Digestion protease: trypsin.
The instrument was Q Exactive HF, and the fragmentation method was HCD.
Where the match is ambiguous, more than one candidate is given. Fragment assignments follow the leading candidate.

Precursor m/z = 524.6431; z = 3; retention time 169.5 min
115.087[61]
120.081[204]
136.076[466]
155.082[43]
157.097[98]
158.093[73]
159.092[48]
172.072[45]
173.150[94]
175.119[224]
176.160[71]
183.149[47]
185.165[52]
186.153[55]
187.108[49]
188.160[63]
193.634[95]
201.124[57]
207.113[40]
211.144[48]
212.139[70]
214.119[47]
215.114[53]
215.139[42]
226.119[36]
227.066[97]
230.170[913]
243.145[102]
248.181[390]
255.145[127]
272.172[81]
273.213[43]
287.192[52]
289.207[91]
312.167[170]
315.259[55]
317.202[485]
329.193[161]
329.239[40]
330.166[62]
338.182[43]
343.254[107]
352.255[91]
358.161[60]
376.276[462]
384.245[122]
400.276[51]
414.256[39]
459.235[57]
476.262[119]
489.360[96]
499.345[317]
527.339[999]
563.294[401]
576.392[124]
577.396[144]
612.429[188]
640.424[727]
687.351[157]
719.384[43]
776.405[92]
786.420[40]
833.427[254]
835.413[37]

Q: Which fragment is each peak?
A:
- imm F, 120.081
- internal GP, 155.082
- internal VG, 157.097
- y1-NH3, 158.093
- internal GGG, 172.072
- y1, 175.119
- internal PL-CO, 183.149
- internal VS, 187.108
- internal PL, 211.144
- internal VGG, 214.119
- tag ion, 230.170
- y2-NH3, 255.145
- y2, 272.172
- a1, 289.207
- y3-NH3, 312.167
- b1, 317.202
- y3, 329.193
- b2, 414.256
- y4-NH3, 459.235
- y4, 476.262
- a3, 499.345
- b3, 527.339
- y5, 563.294
- a4, 612.429
- b4, 640.424
- y7, 719.384
- y8, 776.405
- y9, 833.427

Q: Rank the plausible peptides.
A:
  [TMT6plex]-SPLLVGGGVSFGPR (0.99)

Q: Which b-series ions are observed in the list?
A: b1, b2, b3 and b4.

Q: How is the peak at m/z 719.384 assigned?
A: m/z 719.384 is identified as y7, representing the last 7 residues (GVSFGPR), charge 1+.

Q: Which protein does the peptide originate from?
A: Large ribosomal subunit protein uL4c (EMIHUDRAFT_441818, R1DBB7), residues 110 to 123.